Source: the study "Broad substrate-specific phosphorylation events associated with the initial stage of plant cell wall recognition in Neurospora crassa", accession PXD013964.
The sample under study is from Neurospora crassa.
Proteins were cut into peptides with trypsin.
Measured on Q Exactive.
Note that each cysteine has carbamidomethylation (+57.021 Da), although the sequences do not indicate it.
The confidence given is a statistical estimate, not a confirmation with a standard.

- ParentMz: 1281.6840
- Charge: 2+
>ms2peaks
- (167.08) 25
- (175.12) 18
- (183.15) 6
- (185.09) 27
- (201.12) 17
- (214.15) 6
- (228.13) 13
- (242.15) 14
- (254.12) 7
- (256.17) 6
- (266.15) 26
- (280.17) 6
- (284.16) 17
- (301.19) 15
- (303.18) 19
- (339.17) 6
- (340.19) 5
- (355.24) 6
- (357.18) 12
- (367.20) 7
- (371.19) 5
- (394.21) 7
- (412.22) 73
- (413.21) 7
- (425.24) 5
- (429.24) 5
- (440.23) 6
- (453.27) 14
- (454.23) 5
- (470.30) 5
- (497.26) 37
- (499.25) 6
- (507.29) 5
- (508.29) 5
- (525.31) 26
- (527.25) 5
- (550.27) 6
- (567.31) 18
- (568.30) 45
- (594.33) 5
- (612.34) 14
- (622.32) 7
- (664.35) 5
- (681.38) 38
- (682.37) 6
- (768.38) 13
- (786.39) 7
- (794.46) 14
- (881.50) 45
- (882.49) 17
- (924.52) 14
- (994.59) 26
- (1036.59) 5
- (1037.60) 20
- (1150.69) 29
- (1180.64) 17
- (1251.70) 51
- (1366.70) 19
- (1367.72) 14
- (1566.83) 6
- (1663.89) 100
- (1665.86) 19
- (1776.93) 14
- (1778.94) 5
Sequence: LSSSPSVQLPSLDAWLSLLAGHQR [confident]
PTMs: none | Molecular formula: C114H184N32O35 | Calculated mass: 2561.3602 Da | Precursor error: -2.6 ppm | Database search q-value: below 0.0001 | From protein: Fatty acid synthase subunit beta (cel-2, V5IMJ4) | Protein's organism: Neurospora crassa | Measured neutral mass: 2561.353 Da
Fragment matches: 167.08 [internal SP-H2O], 175.12 [y1], 185.09 [internal SP], 201.12 [b2], 214.15 [internal QL-CO], 228.13 [internal VQ], 242.15 [internal QL], 266.15 [internal PSV-H2O], 284.16 [internal PSV], 303.18 [y2], 355.24 [internal LLAG], 357.18 [b4-H2O], 371.19 [internal SPSV], 412.22 [internal PSVQ], 440.23 [y3], 454.23 [b5-H2O], 497.26 [y4], 568.30 [y5], 664.35 [y6-NH3], 681.38 [y6], 768.38 [b8-H2O], 786.39 [b8], 794.46 [y7], 881.50 [y8], 994.59 [y9], 1180.64 [y10], 1251.70 [y11], 1366.70 [y12], 1566.83 [y14], 1663.89 [y15]